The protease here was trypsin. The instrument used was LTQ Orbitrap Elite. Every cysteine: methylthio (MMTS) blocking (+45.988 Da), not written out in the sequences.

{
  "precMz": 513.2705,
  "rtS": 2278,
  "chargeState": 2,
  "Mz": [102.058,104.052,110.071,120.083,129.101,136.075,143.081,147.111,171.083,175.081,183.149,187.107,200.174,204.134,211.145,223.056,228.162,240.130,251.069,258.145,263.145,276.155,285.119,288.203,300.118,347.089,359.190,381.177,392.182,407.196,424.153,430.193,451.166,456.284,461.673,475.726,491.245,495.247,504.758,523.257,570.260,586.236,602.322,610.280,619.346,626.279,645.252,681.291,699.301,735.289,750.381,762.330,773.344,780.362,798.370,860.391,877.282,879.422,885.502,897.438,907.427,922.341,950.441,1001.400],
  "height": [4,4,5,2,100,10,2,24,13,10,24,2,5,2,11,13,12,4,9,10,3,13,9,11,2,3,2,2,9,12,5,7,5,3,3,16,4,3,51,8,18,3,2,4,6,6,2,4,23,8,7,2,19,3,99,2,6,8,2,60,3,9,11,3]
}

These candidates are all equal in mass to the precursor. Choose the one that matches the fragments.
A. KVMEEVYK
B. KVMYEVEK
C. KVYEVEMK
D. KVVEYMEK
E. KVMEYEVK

D fits best. Matched ions (b and y): 4 for A, 6 for B, 6 for C, 11 for D and 5 for E.

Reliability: near certain
Peak identities: Imm-M (104.052), y(1)-H2O (129.101), Imm-Y (136.075), y(1) (147.111), a(2) (200.174), b(2)-NH3 (211.145), y(2)-H2O (258.145), y(2) (276.155), int(VEY) (392.182), y(3) (407.196), int(EYM) (424.153), b(4) (456.284), prec-NH3++ (504.758), y(4) (570.260), b(5)-NH3 (602.322), b(5) (619.346), y(5)-H2O (681.291), y(5) (699.301), b(6) (750.381), y(6)-H2O (780.362), y(6) (798.370), b(7) (879.422), y(7) (897.438)